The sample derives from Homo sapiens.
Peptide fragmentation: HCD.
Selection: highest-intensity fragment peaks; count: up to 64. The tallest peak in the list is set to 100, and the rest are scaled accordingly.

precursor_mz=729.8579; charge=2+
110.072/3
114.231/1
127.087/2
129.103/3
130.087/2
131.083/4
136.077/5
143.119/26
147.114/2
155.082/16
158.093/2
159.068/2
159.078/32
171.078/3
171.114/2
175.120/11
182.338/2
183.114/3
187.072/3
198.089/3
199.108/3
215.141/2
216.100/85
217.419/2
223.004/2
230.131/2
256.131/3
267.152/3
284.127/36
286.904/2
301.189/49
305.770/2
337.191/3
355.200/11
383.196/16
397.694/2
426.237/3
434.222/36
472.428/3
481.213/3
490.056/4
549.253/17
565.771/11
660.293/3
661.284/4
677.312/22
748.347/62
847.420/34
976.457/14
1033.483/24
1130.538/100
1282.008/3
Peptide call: TGGIPGEVAQDMQR 99%
Modified residues: none; Chemical formula: C59H99N19O22S; Theoretical neutral mass: 1457.6933 Da; Error: +5.5 ppm; Protein match: Arf-GAP with SH3 domain, ANK repeat and PH domain-containing protein 3 (ASAP3, Q8TDY4); Residues: 171-184; Taxon: Homo sapiens
Labelled peaks:
175.120 y1
434.222 y3
549.253 y4
677.312 y5
748.347 y6
847.420 y7
976.457 y8
1033.483 y9
1130.538 y10
565.771 y10++
159.078 b2
216.100 b3
426.237 b5
158.093 y1-NH3
198.089 b3-H2O
131.083 a2
127.087 int(PG-CO)
143.119 int(GI-CO)
155.082 int(PG)
171.114 int(GI)
187.072 int(GE)
284.127 int(PGE)
383.196 int(PGEV)